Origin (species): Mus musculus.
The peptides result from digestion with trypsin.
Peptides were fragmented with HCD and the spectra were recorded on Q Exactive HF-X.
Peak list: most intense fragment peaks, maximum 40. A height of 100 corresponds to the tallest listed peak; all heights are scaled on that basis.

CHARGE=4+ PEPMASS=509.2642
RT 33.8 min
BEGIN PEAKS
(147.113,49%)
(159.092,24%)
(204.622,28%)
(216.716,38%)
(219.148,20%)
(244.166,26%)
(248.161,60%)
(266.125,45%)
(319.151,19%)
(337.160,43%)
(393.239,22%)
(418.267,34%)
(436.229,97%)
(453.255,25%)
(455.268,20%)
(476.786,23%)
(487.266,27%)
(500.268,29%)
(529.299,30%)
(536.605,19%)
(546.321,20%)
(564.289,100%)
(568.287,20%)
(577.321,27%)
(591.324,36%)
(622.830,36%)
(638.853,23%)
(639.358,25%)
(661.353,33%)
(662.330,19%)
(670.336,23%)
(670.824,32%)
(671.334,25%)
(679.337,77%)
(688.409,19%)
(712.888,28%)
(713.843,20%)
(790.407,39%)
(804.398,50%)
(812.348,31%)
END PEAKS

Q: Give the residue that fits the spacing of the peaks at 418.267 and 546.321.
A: The spacing of 128.054 matches glutamine (Q), whose residue mass is 128.059.

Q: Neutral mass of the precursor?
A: 2033.028 Da, obtained as 4 × (m/z − 1.00728).

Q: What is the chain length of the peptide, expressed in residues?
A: The peptide has 18 residues.

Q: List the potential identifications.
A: HQAVQLPREGQEDQGLTK (firm)

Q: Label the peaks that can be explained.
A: {"564.289": "b(5)", "436.229": "b(4)", "679.337": "y(12)²⁺", "248.161": "y(2)", "147.113": "y(1)", "266.125": "b(2)", "337.160": "b(3)", "790.407": "y(7)", "622.830": "b(11)²⁺", "418.267": "y(4)", "661.353": "y(6)", "670.824": "y(12)-NH3²⁺", "529.299": "y(5)-NH3", "670.336": "y(12)-H2O²⁺", "568.287": "int PREGQ", "546.321": "y(5)", "319.151": "b(3)-H2O"}

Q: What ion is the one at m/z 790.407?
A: m/z 790.407 is identified as y(7), representing the last 7 residues (EDQGLTK), charge 1+.

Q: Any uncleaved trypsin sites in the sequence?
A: Number missed: 1, directly after R8.